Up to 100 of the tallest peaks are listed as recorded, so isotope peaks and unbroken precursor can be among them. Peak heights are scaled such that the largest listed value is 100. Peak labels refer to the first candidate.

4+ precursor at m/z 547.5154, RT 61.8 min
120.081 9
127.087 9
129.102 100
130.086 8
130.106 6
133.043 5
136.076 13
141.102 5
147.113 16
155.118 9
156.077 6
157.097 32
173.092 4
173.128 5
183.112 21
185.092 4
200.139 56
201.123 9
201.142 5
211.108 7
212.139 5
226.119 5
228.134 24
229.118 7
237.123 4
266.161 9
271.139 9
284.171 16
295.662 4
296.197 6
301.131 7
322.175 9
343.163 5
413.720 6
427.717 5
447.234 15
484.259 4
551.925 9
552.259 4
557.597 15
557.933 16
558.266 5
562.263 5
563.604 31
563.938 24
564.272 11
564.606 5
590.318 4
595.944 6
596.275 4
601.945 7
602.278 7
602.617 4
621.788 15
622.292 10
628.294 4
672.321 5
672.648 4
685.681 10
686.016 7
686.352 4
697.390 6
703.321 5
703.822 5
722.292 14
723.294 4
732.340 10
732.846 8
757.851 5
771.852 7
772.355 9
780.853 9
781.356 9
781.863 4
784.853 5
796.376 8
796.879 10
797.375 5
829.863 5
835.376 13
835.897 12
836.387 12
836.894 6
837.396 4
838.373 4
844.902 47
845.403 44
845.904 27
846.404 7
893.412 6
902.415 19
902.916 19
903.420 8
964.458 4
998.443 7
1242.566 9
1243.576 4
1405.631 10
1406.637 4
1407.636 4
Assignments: 147.113 y1, 284.171 y2, 447.234 y3, 562.263 y4, 722.292 y5, 835.376 y6, 998.443 y7, 732.340 y11^2+, 796.376 y12^2+, 844.902 y13^2+, 563.604 y13^3+, 902.415 y14^2+, 601.945 y14^3+, 157.097 b1, 271.139 b2, 130.086 y1-NH3, 266.161 y2-H2O, 835.897 y13-H2O^2+, 893.412 y14-H2O^2+, 129.102 a1, 200.139 int. NI-CO, 201.123 int. ID-CO, 226.119 int. PQ, 228.134 int. NI, 229.118 int. ID, 301.131 int. YH, 343.163 int. NID, 590.318 int. PQARH, 133.043 imm. C(cam), 136.076 imm. Y, 130.106 a1 iso1, 201.142 int. NI-CO iso1, 563.938 y13^3+ iso1, 564.272 y13^3+ iso2, 564.606 y13^3+ iso3, 602.278 y14^3+ iso1, 602.617 y14^3+ iso2, 723.294 y5 iso1, 732.846 y11^2+ iso1, 796.879 y12^2+ iso1, 797.375 y12^2+ iso2, 836.387 y6 iso1, 837.396 y6 iso2, 845.403 y13^2+ iso1, 845.904 y13^2+ iso2, 846.404 y13^2+ iso3, 902.916 y14^2+ iso1, 903.420 y14^2+ iso2
Call: [Carbamyl]-LNIDPQARHTYIC[Carbamidomethyl]DYHK (confidence 85%); none of these (confidence 15%)
Elemental formula: C95H143N29O29S | Intensity explained: 67% | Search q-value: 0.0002 | Protein: Histone deacetylase complex subunit SAP30 homolog (LOC113508515, A0A7E5X2H6) | Position in protein: 60-76 | Observed mass: 2186.032 Da

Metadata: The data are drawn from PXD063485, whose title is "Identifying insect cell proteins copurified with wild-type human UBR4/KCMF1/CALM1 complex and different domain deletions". The sample comes from Trichoplusia ni. Sample details: strain: High Five cells; material: purified recombinant human UBR4/KCMF1/CALM1 complex with copurified insect proteins; extract: HisTrap affinity and size-exclusion purification. Cleaved with trypsin. The spectra come from Orbitrap Exploris 480, and fragmentation was by HCD.